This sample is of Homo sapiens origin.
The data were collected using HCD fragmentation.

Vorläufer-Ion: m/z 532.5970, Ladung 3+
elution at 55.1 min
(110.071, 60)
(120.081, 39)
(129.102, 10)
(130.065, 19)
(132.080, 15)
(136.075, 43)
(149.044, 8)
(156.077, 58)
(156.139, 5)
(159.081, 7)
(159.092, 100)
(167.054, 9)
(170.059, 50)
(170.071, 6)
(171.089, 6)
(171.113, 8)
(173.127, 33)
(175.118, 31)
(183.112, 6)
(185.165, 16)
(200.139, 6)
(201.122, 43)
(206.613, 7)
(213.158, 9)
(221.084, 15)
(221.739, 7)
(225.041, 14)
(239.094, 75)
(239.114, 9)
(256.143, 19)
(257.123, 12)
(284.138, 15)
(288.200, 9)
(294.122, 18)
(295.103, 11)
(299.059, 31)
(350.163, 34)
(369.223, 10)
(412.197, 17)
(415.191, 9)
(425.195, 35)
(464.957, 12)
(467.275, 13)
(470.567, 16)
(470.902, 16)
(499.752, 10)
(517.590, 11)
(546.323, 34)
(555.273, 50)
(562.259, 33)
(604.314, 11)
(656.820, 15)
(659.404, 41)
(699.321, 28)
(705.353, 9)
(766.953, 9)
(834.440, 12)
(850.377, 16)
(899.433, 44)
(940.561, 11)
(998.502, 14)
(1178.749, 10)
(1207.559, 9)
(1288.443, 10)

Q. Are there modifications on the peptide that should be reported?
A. Modifications to report: none.

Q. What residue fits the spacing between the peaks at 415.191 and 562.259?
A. Gap of 147.068 observed, consistent with residue mass 147.068 for phenylalanine (F).

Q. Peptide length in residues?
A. Length: 13 residues.

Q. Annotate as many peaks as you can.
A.
- 159.092: immonium W
- 110.071: immonium H
- 156.077: y(1)
- 555.273: y(10)-NH3 2+
- 899.433: y(8)
- 201.122: SL internal
- 120.081: immonium F
- 350.163: y(6) 2+
- 173.127: SL-CO internal
- 562.259: y(5)
- 699.321: y(6)
- 256.143: a(2)
- 412.197: PWQ internal
- 470.902: y(12) 3+ M+1
- 470.567: y(12) 3+
- 284.138: b(2)
- 656.820: y(11) 2+
- 998.502: y(9)
- 257.123: y(2)
- 499.752: y(9) 2+
- 705.353: y(12) 2+
- 239.114: y(2)-H2O
- 415.191: y(4)
- 183.112: SL-H2O internal

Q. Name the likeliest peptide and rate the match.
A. WPWQVSLHFGTTH
Confidence in the match: 0.99